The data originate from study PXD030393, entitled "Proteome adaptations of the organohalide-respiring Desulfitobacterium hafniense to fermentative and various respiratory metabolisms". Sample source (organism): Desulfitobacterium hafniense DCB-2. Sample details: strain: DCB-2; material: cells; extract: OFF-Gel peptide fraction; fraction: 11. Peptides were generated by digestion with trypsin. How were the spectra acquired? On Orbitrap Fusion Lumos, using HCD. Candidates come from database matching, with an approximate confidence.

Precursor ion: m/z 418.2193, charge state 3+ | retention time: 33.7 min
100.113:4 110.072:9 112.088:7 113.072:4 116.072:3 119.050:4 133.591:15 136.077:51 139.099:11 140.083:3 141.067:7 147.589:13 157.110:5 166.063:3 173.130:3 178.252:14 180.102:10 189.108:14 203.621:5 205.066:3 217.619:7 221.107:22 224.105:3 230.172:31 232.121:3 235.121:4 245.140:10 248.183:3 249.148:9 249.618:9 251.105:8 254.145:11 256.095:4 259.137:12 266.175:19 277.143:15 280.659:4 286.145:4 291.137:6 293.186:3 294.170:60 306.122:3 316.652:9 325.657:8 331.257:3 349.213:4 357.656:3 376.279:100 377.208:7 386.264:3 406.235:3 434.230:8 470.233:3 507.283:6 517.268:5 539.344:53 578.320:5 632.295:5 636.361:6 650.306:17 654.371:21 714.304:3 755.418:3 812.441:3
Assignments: 376.279 = y1 +K[TMT6plex], 539.344 = y2 +Y, 654.371 = y3 +D, 755.418 = y4 +T, 812.441 = y5 +G, 294.170 = b2 +RH, 147.589 = b2++, 221.107 = b3++ +M[Oxidation], 249.618 = b4++ +G, 714.304 = b6 +TD, 357.656 = b6++, 636.361 = y3-H2O, 277.143 = b2-NH3, 377.208 = b3-CH4SO, 434.230 = b4-CH4SO, 291.137 = b5-H2O++, 650.306 = b6-CH4SO, 266.175 = a2, 205.066 = int(M[Oxidation]G), 110.072 = Imm-H, 112.088 = Imm-R-NH3, 136.077 = Imm-Y, 230.172 = tag ion
Peptide call: RHM[Oxidation]GTDYK[TMT6plex], probability 99%
PTMs: oxidation on M3 and a TMT 6/10/11-plex tag on K8; Bond coverage: 6 of 7; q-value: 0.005; From protein: Chaperone protein DnaK (dnaK, B8FUN4); Measured neutral mass: 1251.636 Da; Residues whose order the peaks leave open: R1-H2